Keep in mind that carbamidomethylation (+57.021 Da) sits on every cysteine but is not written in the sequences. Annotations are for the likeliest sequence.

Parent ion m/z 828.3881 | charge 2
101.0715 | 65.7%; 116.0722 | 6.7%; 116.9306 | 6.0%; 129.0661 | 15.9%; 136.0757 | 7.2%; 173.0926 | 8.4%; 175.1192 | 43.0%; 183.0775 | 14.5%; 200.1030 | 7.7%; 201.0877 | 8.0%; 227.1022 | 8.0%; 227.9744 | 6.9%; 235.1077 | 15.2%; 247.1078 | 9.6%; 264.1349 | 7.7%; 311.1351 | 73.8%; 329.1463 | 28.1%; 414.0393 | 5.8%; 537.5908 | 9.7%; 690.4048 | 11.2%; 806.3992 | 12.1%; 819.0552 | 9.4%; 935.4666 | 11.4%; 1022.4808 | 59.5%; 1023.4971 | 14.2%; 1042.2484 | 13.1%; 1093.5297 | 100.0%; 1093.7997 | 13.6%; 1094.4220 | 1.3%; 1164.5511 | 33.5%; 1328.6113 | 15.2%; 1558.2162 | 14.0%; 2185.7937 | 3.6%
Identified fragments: y(1) = 175.1192, y(7) = 935.4666, y(9) = 1093.5297, b(2) = 201.0877, b(3) = 329.1463, b(2)-H2O = 183.0775, b(3)-H2O = 311.1351, a(2) = 173.0926, int AQ = 200.1030, int YA = 235.1077, imm. Q = 101.0715, imm. Y = 136.0757
Suggested sequence: EAQYAASEQFQIDR, probability 0.99
Modifications: none | Formula: C71H106N20O26 | Precursor mass error: +1.8 ppm | Cleavages seen: 5 of 13 | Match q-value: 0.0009 | From protein: Band 7 domain-containing protein (HMPREF9195_01423, A0AA87NLM6) | Observed mass: 1654.762 Da | Order not shown by the fragments: E1-A2, Y4-A5, A6-S7, E8-D13

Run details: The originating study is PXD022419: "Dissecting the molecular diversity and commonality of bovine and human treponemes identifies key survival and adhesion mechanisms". Recorded for this sample: material: cell pellet. The protease used was trypsin. The instrument was Q Exactive.